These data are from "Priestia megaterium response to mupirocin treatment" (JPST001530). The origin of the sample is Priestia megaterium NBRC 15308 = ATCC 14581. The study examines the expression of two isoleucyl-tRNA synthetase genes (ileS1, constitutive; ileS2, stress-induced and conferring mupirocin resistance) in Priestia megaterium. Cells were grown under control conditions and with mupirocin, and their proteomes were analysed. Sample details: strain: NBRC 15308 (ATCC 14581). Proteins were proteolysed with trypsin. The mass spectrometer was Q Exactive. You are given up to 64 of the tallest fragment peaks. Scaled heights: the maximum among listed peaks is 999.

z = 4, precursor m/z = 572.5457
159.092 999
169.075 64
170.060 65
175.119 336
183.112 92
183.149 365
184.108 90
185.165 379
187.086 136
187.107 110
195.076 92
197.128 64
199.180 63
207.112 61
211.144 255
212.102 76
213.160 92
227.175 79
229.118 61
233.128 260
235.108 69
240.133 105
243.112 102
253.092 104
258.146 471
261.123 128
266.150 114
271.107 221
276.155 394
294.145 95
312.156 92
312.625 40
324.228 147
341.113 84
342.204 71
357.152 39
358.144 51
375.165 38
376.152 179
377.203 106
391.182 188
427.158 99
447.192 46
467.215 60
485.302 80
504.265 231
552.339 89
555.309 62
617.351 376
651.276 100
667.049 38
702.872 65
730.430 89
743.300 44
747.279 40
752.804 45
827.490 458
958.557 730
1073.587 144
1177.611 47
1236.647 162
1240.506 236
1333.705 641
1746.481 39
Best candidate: NPYSSHDFGKDVIPLLLDEK, good
Modified residues: none; Chemical formula: C104H159N25O33; Calculated monoisotopic mass: 2286.1532 Da; Mass error: +0.2 ppm; Explained intensity: 29%; Backbone bonds with an ion: 8 of 19; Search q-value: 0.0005; Protein match: Glucose-1-phosphate adenylyltransferase (glgC, A0A0B6AX99); Organism: Priestia megaterium; Precursor neutral mass: 2286.154 Da; Stretches of unproven order: N1-P2, S4-I13, E19-K20
Fragment matches: 184.108: a2 | 187.086: y3-H2O 2+ | 195.076: b2-NH3 | 212.102: b2 | 258.146: y2-H2O | 276.155: y2 | 324.228: internal IPL | 342.204: internal LLD | 357.152: b3-H2O | 375.165: b3 | 391.182: y3 | 427.158: internal SSHD | 504.265: y4 | 552.339: internal PLLLD | 617.351: y5 | 730.430: y6 | 827.490: y7